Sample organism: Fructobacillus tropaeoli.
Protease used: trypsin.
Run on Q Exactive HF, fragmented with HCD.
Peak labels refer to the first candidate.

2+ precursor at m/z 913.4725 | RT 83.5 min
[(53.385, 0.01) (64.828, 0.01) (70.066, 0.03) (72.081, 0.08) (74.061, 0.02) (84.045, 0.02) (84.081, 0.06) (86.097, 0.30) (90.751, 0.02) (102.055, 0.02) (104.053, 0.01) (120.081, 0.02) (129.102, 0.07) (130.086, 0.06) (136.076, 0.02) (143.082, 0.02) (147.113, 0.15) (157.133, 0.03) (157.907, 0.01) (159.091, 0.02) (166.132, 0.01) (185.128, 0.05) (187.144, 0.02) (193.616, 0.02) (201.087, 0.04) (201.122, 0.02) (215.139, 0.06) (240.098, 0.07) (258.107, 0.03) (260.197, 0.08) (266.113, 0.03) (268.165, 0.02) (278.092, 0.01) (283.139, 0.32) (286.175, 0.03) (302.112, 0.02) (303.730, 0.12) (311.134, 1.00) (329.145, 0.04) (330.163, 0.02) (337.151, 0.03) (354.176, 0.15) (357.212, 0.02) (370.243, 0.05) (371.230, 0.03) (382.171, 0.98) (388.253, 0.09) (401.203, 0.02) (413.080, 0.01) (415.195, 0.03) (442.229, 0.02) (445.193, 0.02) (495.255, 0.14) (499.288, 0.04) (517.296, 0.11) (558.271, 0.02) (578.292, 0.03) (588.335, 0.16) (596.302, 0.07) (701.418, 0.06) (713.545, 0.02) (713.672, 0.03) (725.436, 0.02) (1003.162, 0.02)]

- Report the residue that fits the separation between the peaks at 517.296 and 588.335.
  The gap equals 71.039 and corresponds to alanine (A), which has a residue mass of 71.037.

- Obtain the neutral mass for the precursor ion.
  Neutral mass: 1824.930 Da; formula: (m/z − 1.00728) × 2.

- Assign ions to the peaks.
  74.06 imm T, 84.05 a1+, 84.08 imm K-NH3, 86.10 imm L/I, 102.06 imm E, 129.10 y1-H2O+, 130.09 y1-NH3+, 143.08 internal AA, 147.11 y1+, 157.13 internal AL-CO, 159.09 imm W, 185.13 internal AL, 187.14 internal LT-CO, 201.09 internal AE, 215.14 internal LT, 240.10 b3+, 258.11 internal EQ, 260.20 y2+, 268.17 internal ALT-H2O, 283.14 a4+, 286.18 internal ALT, 302.11 internal DW, 311.13 b4+, 329.15 internal AEQ, 330.16 internal LTD, 354.18 a5+, 357.21 internal AALT, 370.24 y3-H2O+, 371.23 y3-NH3+, 382.17 b5+, 388.25 y3+, 401.20 internal ALTD, 415.20 internal LDW, 442.23 internal LAEQ, 445.19 internal TDLD, 495.26 b6+, 499.29 y4-H2O+, 517.30 y4+, 578.29 b7-H2O+, 588.34 y5+, 596.30 b7+, 701.42 y6+

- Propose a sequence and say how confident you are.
  (pyro)-QGAAALTDLDWLAEQIK
Reliability: very high, 99%

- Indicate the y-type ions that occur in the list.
  y1, y2, y3, y4, y5 and y6.

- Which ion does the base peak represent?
  The ion b4+ accounts for m/z 311.134: the first 4 residues (QGAA), charge 1+.